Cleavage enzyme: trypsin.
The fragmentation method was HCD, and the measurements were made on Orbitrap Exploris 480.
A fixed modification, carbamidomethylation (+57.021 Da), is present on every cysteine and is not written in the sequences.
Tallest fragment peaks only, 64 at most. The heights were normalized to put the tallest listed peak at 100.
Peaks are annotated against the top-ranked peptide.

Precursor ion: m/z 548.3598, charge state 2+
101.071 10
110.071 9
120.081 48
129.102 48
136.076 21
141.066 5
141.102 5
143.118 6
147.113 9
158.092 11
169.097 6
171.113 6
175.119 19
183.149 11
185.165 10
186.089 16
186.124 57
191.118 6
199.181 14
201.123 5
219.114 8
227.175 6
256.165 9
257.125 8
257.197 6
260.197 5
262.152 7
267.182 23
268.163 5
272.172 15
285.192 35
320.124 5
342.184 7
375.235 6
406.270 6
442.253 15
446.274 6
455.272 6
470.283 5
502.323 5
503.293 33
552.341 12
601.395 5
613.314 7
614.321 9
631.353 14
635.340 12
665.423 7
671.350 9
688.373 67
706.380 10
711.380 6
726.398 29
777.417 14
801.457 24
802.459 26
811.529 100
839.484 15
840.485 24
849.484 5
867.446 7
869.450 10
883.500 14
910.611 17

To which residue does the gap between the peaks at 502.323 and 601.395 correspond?
Difference 99.072, in line with valine (V) (residue mass 99.068).

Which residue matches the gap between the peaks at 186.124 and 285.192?
With a residue mass of 99.068, valine (V) matches the gap of 99.068.

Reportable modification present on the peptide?
The answer is no.

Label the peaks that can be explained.
m/z 147.113: y_1 +K
m/z 260.197: y_2 +L
m/z 502.323: y_4 +LE
m/z 601.395: y_5 +V
m/z 811.529: y_7 +PL
m/z 406.270: y_7²⁺
m/z 186.124: b_2 +GK
m/z 285.192: b_3 +V
m/z 129.102: y_1-H2O
m/z 169.097: b_2-NH3
m/z 267.182: b_3-H2O
m/z 268.163: b_3-NH3
m/z 257.197: a_3
m/z 552.341: internal PLVLE
m/z 665.423: internal PLVLEL

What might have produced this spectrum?
  GKVPLVLELK - 99%
Probable co-eluting peptide: DGFAAPEVYK (2+, m/z 548.77): b_3 320.124, y_5 635.340, y_6 706.380, y_7 777.417